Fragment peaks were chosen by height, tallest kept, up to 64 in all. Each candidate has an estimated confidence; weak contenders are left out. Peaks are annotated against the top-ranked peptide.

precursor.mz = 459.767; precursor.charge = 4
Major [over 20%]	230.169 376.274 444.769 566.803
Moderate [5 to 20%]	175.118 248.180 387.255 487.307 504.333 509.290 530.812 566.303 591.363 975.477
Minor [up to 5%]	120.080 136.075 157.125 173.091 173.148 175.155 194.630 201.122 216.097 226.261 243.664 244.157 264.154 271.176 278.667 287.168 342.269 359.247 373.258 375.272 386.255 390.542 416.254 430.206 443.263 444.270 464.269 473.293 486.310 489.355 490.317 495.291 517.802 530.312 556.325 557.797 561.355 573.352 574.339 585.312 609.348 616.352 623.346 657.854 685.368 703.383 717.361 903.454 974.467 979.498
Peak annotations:
376.274,y1 +K(+229.16)
504.333,y2 +Q
591.363,y3 +S
387.255,b2²⁺ +(+229.16)-WK(+229.16)
444.769,b3²⁺ +D
509.290,b4²⁺ +E
566.803,b5²⁺ +D
623.346,b6²⁺ +I
359.247,y1-NH3
487.307,y2-NH3
244.157,y2-NH3²⁺
573.352,y3-H2O
574.339,y3-NH3
557.797,b5-H2O²⁺
657.854,b7-H2O²⁺
201.122,int. IS
216.097,int. SQ
473.293,int. K(+229.16)D
717.361,int. K(+229.16)DED
230.169,tag ion
Candidate peptides:
1) (+229.16)-WK(+229.16)DEDISQK(+229.16), 99%
Elemental formula: C74[13C]12H137N16[15N]3O24 | Calculated monoisotopic mass: 1835.0397 Da | Intensity explained: 69% | Backbone bonds with an ion: 7 of 8

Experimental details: Sampled organism(s): Homo sapiens. Conditions of this sample: strain: SaOS-2; material: osteosarcoma cells; tmt mix: MST4 overexpression and empty vector control, three replicates each. Protease: trypsin. MS/MS on Orbitrap Fusion, fragmentation by HCD.